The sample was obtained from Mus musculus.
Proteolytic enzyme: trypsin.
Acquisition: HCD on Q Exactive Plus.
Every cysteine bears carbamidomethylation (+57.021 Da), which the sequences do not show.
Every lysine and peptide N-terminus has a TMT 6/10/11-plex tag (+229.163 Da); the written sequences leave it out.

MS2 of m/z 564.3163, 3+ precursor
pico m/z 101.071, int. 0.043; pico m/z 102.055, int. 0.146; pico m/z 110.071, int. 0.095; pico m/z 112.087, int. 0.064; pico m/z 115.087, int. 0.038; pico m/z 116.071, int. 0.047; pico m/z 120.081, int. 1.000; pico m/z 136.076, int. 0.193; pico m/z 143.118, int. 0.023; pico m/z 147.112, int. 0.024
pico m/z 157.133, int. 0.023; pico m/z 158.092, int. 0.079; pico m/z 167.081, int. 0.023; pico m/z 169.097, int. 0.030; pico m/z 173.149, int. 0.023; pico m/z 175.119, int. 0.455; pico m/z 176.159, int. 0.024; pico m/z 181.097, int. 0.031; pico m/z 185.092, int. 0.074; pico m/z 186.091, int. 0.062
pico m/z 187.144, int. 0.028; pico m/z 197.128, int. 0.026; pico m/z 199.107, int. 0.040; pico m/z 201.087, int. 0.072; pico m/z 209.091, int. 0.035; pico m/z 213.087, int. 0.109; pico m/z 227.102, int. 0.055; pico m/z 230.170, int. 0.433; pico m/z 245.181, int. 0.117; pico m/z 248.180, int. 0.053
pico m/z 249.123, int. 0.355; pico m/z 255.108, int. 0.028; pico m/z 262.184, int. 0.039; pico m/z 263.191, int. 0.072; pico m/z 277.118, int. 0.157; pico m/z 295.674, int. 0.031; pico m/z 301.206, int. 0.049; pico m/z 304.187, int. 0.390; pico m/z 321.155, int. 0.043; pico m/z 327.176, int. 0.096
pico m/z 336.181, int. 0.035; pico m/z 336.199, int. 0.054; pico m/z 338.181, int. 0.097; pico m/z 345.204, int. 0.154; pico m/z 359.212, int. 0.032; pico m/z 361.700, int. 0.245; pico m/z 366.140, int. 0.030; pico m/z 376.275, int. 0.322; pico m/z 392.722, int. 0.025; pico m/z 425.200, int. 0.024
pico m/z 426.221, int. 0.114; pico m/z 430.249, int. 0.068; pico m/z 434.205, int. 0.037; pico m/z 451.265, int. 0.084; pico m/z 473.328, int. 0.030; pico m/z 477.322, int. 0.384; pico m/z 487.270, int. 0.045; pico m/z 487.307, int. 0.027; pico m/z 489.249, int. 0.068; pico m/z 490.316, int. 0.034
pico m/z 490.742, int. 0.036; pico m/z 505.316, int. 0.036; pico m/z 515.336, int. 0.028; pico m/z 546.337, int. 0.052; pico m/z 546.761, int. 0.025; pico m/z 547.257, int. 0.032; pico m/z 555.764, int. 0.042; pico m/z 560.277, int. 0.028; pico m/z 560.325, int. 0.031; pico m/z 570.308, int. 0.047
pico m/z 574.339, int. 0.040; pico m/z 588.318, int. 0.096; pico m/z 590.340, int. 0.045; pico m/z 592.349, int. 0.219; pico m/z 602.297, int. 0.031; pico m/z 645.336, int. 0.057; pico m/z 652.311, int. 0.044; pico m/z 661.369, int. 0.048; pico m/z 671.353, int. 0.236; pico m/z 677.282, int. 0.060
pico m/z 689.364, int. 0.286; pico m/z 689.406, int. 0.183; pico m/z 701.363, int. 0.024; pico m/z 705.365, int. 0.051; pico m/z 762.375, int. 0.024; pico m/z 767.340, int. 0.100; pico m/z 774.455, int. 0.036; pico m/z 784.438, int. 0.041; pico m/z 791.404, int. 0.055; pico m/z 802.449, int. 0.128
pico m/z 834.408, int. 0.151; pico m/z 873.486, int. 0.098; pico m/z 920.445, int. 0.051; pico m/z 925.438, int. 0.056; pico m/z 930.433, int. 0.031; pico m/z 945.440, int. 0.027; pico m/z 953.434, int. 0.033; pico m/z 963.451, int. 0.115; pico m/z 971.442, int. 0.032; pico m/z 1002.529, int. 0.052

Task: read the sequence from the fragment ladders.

The neutral mass calculated from the precursor m/z 564.3163 and charge 3+ is 1689.927 Da.

From a start of water plus a proton (19.018), the y ions read from the C-terminal end:
y1 376.275: +357.257 = K(+229.16)
y2 477.322: +101.047 = T
y3 592.349: +115.027 = D
y4 689.406: +97.057 = P
From: last y ion; to: whole peptide (MH+); difference: 1001.53 = residues left unassigned

b series, reading in from the N-terminus, initial value a proton (1.007):
b1 301.206: +300.199 = A with the terminal +229.16
b2 430.249: +129.043 = E
b3 487.270: +57.021 = G
b4 588.318: +101.048 = T
b5 689.364: +101.046 = T
b6 802.449: +113.085 = L/I
b7 873.486: +71.037 = A
b8 1002.529: +129.043 = E

So the match is AEGTTIAEPDTK, and its mass works out to 1689.919 Da. The steps do not tell L from I, so the letters chosen there are not shown by the ladders.

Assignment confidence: very likely
Fragment assignments:
- immonium E, 102.06
- tag ion, 230.17
- b1, 301.21
- y4-H2O++, 336.20
- y4++, 345.20
- y1, 376.28
- b2, 430.25
- y2, 477.32
- b3, 487.27
- a4, 560.33
- b4-H2O, 570.31
- y3-H2O, 574.34
- b4, 588.32
- y3, 592.35
- a5, 661.37
- b5-H2O, 671.35
- b5, 689.36
- y4, 689.41
- a6, 774.46
- b6-H2O, 784.44
- b6, 802.45
- b7, 873.49
- b8, 1002.53